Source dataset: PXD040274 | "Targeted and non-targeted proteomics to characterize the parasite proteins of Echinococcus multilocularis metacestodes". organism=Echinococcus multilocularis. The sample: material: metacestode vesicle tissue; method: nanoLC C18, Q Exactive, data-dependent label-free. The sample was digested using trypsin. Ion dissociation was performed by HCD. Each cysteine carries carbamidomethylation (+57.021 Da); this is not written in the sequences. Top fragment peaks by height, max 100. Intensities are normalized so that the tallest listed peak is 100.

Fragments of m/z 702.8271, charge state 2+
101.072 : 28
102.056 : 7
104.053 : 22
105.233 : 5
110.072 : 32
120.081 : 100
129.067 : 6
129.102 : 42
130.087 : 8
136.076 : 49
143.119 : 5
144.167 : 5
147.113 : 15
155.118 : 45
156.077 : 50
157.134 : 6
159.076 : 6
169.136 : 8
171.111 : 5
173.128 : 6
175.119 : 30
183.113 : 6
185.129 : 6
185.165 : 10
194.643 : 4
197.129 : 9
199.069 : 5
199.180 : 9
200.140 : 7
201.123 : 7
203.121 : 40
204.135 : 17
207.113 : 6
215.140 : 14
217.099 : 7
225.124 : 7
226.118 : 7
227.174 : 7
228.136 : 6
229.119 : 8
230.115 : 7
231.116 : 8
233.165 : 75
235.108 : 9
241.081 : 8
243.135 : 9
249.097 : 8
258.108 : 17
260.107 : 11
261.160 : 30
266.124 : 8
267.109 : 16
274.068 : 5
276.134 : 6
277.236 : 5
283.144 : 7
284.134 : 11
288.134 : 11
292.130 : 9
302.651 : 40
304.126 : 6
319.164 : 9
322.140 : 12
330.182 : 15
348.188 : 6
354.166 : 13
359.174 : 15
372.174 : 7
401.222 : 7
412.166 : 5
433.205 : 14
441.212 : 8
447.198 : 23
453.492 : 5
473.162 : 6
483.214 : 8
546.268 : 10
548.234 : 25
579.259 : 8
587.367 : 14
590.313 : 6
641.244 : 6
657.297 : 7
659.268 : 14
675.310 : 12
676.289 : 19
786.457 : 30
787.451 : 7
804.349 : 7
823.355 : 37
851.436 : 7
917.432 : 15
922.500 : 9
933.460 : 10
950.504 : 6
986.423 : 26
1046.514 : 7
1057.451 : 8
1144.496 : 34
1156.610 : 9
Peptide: IFSAYFQDNDGK
Chance of being right: 99%
Mods: none | Calculated monoisotopic mass: 1403.6357 Da | Precursor mass error: +2.8 ppm | Cleavages seen: 10 of 11 | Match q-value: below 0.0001 | Protein's organism: Echinococcus multilocularis
Marked peaks: immonium F at 120.081 | a2 at 233.165 | immonium Y at 136.076 | y1-H2O at 129.102 | y7 at 823.355 | y10 at 1144.496 | b2 at 261.160 | immonium Q at 101.072 | y8 at 986.423 | y5 at 548.234 | y6 at 676.289 | y2 at 204.135 | y1 at 147.113 | b3-H2O at 330.182 | y4 at 433.205 | y6-NH3 at 659.268 | internal SAY at 322.140 | y3 at 319.164 | y1-NH3 at 130.087 | y9 at 1057.451 | b4-H2O at 401.222 | b3 at 348.188 | internal QDND at 473.162